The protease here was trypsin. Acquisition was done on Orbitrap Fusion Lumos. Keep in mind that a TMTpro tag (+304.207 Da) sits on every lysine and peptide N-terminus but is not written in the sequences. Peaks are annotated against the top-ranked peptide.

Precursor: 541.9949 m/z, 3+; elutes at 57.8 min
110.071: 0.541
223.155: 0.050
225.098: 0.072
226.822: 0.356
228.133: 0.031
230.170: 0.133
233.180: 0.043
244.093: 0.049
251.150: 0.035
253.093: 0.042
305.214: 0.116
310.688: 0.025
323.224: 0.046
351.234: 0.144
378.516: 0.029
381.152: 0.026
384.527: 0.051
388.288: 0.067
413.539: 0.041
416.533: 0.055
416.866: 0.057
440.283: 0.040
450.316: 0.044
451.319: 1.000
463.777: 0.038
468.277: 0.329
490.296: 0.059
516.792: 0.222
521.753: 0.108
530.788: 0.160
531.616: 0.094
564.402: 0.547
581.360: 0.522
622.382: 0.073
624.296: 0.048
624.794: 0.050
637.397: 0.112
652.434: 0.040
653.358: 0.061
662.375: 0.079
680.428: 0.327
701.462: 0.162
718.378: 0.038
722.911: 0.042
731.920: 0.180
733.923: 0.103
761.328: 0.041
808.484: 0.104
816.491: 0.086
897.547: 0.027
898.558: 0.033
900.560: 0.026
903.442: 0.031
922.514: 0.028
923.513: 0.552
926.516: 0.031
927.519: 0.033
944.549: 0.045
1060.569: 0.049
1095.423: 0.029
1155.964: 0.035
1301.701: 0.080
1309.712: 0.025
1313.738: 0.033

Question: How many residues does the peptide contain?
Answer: Its length is 8 residues.

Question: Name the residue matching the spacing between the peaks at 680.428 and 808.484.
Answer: The gap equals 128.056 and corresponds to glutamine (Q), which has a residue mass of 128.059.

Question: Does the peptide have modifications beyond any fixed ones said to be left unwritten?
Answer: Negative.

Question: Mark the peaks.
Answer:
451.319,y1
564.402,y2
701.462,y3
351.234,y3^2+
816.491,y4
944.549,y5
468.277,b1
581.360,b2
680.428,b3
808.484,b4
923.513,b5
1060.569,b6
530.788,b6^2+
927.519,y5-NH3
440.283,a1
652.434,a3
223.155,HL-CO internal
225.098,DH-CO internal
228.133,VQ internal
244.093,QD internal
251.150,HL internal
253.093,DH internal
381.152,QDH internal
110.071,Imm-H
305.214,whole tag

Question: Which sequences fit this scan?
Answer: YLVQDHLK
Certainty: 99%

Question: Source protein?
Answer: Transcriptional regulator, LysR family (Bd2905, Q6MJ78), residues 241 to 248.

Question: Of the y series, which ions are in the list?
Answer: y1, y2, y3, y4 and y5.

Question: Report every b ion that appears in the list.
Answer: b1, b2, b3, b4, b5 and b6.

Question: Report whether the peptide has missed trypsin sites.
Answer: None present.